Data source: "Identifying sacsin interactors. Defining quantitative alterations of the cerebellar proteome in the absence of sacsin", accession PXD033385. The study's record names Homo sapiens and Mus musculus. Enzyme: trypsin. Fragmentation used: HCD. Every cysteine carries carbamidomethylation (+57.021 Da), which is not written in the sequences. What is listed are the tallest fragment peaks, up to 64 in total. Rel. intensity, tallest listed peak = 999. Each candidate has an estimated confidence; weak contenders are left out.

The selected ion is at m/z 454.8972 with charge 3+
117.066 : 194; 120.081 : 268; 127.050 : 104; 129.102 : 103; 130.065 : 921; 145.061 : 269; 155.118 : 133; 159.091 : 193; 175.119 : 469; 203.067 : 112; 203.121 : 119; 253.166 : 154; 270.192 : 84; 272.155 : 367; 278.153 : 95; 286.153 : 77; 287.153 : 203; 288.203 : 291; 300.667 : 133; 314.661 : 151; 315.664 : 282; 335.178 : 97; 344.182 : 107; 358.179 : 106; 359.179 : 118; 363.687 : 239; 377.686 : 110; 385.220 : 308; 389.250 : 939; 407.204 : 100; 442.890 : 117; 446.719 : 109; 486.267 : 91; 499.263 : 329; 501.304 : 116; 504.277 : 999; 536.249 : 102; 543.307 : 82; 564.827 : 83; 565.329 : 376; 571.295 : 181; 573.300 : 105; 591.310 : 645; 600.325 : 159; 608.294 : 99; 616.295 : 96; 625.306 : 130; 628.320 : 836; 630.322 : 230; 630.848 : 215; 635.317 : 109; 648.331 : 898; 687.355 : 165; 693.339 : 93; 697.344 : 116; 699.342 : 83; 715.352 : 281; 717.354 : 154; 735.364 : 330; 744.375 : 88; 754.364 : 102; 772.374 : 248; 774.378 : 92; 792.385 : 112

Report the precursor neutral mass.
The calculation (m/z − 1.00728) × 3 returns 1361.670 Da.

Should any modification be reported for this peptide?
No, nothing to report.

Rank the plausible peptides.
* IRDWGSGSDTLR 99%

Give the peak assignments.
y_1: 175.12
y_2: 288.20
y_3: 389.25
y_4: 504.28
y_5: 591.31
y_6: 648.33
y_7: 735.36
y_8: 792.39
y_11^2: 625.31
b_2: 270.19
b_3: 385.22
b_4: 571.30
b_4^2: 286.15
b_5: 628.32
b_5^2: 314.66
b_6: 715.35
b_6^2: 358.18
b_7: 772.37
y_4-H2O: 486.27
y_5-H2O: 573.30
y_5-H2O^2: 287.15
y_6-H2O: 630.32
y_6-H2O^2: 315.66
y_7-H2O: 717.35
y_7-H2O^2: 359.18
y_8-H2O: 774.38
y_11-H2O^2: 616.30
b_2-NH3: 253.17
b_6-H2O: 697.34
b_7-H2O: 754.36
b_7-H2O^2: 377.69
a_4: 543.31
a_5: 600.33
a_6: 687.36
a_7: 744.38
int(GS-CO): 117.07
int(GS-H2O): 127.05
int(GS): 145.06
int(SD): 203.07
imm(W): 159.09

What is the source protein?
Sarcoplasmic/endoplasmic reticulum calcium ATPase 3 (ATP2A3, Q93084, Homo sapiens), residues 549 to 560; number of other genes with the same peptide: 1.